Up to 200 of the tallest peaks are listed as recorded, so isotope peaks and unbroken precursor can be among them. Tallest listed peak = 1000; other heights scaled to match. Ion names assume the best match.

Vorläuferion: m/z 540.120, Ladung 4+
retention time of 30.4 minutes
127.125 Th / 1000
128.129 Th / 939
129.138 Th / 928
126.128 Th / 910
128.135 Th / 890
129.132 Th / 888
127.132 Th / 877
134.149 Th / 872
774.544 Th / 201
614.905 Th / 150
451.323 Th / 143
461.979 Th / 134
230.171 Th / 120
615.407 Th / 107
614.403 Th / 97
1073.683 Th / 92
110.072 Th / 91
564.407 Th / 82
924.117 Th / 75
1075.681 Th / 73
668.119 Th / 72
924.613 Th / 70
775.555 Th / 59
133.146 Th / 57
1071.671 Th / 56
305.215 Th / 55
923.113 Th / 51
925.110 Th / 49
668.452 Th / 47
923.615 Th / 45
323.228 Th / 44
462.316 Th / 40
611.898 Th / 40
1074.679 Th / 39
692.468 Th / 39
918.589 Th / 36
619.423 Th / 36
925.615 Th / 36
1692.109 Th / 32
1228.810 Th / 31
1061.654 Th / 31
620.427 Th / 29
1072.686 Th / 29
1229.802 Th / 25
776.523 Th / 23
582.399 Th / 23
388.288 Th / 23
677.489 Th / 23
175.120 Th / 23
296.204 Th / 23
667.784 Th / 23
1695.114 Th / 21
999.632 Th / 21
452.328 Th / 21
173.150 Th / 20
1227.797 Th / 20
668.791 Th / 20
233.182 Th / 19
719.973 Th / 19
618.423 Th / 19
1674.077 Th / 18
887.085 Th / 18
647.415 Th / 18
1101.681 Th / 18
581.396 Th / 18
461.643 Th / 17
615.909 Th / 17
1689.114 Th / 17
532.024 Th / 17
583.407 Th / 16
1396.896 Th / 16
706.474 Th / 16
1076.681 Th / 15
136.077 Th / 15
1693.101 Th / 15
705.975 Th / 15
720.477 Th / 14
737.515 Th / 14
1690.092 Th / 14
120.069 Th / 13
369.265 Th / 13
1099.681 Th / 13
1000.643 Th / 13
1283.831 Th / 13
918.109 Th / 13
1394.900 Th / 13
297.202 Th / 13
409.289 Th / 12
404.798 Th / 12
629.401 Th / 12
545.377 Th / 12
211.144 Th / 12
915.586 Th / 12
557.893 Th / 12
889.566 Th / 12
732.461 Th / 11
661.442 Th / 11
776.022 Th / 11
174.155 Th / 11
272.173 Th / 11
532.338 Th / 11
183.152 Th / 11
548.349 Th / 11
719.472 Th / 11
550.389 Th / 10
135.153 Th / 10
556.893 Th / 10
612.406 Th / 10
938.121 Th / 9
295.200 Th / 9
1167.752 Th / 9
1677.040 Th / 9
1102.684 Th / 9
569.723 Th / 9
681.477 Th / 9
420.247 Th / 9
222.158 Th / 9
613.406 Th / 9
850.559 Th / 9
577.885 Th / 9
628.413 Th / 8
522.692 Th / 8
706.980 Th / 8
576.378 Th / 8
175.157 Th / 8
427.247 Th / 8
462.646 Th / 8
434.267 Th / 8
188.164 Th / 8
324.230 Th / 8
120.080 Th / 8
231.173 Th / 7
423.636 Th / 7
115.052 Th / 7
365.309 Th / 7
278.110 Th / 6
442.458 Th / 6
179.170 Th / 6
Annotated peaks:
ion	m/z
tag reporter	126.13
tag reporter	127.13
tag reporter	127.13
tag reporter	128.13
tag reporter	128.14
tag reporter	129.13
tag reporter	129.14
tag reporter	133.15
tag reporter	134.15
tag reporter	135.15
tag ion	305.22
internal PLI	324.23
b1^2+	369.27
b3^3+	423.64
y1	451.32
y1 isotope	452.33
b4^3+	461.98
b4^3+ isotope	462.32
b4^3+ 2nd isotope	462.65
b6^3+	532.02
y2	564.41
b7^3+	569.72
y6^2+	661.44
y3	677.49
b4^2+	692.47
b1	737.52
y4	774.54
y5	889.57
Possible peptides:
1) [TMTpro]-K[TMTpro]VK[TMTpro]DPLIK[TMTpro]	confident, 99%
Monoisotopic mass: 2156.4403 Da
Matched intensity: 75%
Bonds covered: 7 of 7
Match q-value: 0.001
Source protein: Gamma-aminobutyric acid receptor subunit alpha-1 (Gabra1, P62812)
Protein positions: 355-362
Precursor neutral mass: 2156.451 Da
Stretches of unproven order: none

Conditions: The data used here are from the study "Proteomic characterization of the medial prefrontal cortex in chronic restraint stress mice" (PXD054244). The sample is from Mus musculus. Sample conditions: material: medial prefrontal cortex. Digestion enzyme: trypsin. The spectra were recorded on Orbitrap Fusion Lumos.